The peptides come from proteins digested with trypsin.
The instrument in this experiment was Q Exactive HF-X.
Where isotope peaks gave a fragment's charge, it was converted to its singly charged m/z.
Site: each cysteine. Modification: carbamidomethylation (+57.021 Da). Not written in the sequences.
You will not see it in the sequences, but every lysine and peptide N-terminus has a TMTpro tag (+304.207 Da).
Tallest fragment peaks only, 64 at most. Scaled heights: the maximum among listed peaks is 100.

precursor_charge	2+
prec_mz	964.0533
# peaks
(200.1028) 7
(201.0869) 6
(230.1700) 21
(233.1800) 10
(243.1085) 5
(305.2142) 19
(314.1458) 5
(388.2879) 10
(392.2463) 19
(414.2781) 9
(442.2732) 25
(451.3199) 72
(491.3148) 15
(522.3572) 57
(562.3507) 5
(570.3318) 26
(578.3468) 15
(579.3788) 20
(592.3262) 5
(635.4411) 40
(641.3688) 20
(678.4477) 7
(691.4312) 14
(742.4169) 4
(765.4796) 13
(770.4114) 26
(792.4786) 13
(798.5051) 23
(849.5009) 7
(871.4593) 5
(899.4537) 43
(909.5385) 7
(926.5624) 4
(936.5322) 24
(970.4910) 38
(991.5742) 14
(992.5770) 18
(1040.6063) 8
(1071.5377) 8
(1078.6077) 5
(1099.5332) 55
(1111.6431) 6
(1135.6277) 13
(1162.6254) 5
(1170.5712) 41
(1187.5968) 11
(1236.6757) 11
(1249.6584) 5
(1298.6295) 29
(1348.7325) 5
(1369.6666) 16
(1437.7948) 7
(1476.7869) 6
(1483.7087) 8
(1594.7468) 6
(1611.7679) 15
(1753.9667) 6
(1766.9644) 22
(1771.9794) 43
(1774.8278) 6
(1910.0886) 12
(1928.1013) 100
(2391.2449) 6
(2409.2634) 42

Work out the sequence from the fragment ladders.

Neutral mass 1926.092 Da (precursor m/z 964.0533, 2+).

y series, read from the C-terminus, starting from water plus a proton (19.018):
y1 451.3199: +432.3021 = K(+304.21)
y2 579.3788: +128.0589 = Q
y3 678.4477: +99.0689 = V
y4 765.4796: +87.0319 = S
y6 991.5742: +226.0946 = a gap that could be E + P
y7 1078.6077: +87.0335 = S
y8 1135.6277: +57.0200 = G
y9 1236.6757: +101.0480 = T
Whole peptide (MH+) minus the last y ion: 690.42 = a gap, left open

b series, N-terminal end first, starting from the mass of a proton (1.007):
b1 392.2463: +391.2390 = S with the terminal +304.21
b2 491.3148: +99.0685 = V
b3 578.3468: +87.0320 = S
b4 691.4312: +113.0844 = L/I
b5 792.4786: +101.0474 = T
b6 849.5009: +57.0223 = G
b7 936.5322: +87.0313 = S
b9 1162.6254: +226.0932 = a gap that could be E + P
b10 1249.6584: +87.0330 = S
b11 1348.7325: +99.0741 = V
b12 1476.7869: +128.0544 = Q
What is left from the last b ion to MH+ less water: 432.30 = K(+304.21)

Together the steps give SVSLTGS[gap 226.0932]SVQK, with each open stretch written as its mass. Read L as L or I.

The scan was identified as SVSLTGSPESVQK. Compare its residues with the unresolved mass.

- PE: calculated 226.095, observed 226.0932
Peptide mass: 1926.092 Da (calculated).

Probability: 99%
Fragment matches: whole tag 305.2142, b1 392.2463, y1 451.3199, b2 491.3148, y2-NH3 562.3507, b3 578.3468, y2 579.3788, y3 678.4477, b4 691.4312, y4 765.4796, b5 792.4786, b6 849.5009, b7 936.5322, y6 991.5742, y7 1078.6077, y8 1135.6277, b9 1162.6254, y9 1236.6757, b10 1249.6584, b11 1348.7325, b12 1476.7869